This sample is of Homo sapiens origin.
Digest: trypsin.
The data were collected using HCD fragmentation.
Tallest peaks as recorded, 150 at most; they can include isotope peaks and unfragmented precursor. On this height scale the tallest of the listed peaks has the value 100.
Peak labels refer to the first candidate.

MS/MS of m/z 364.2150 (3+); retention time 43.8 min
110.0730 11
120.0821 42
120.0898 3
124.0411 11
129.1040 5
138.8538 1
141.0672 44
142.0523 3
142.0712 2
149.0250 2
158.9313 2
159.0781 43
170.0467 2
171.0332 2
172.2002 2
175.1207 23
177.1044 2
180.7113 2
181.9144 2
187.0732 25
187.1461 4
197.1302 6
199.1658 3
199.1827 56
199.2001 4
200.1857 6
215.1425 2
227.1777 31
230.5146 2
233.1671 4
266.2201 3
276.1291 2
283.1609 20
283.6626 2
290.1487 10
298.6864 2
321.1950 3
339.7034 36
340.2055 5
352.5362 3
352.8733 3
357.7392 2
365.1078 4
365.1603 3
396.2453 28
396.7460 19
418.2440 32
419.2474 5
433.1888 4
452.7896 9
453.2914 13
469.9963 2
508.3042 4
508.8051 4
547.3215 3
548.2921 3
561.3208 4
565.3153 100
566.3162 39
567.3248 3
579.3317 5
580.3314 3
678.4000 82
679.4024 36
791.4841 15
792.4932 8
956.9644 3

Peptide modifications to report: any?
The answer is no.

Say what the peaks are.
y1 (175.1207), y2 (290.1487), y3 (418.2440), y4 (565.3153), y4++ (283.1609), y5 (678.4000), y5++ (339.7034), y6 (791.4841), y6++ (396.2453), y7++ (452.7896), b2 (187.0732), y4-NH3 (548.2921), y8-H2O++ (508.3042), a2 (159.0781), internal IL-CO (199.1827), internal IL (227.1777), imm(F) (120.0821), internal IL-CO isotope (200.1857), y4++ isotope (283.6626), y5++ isotope (340.2055), y6++ isotope (396.7460), y3 isotope (419.2474), y8-H2O++ isotope (508.8051), y4 isotope (566.3162), y4 2nd isotope (567.3248), y5 isotope (679.4024), y6 isotope (792.4932)

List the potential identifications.
GEILIFKDR
Confidence: 0.99
Runners-up: none in contention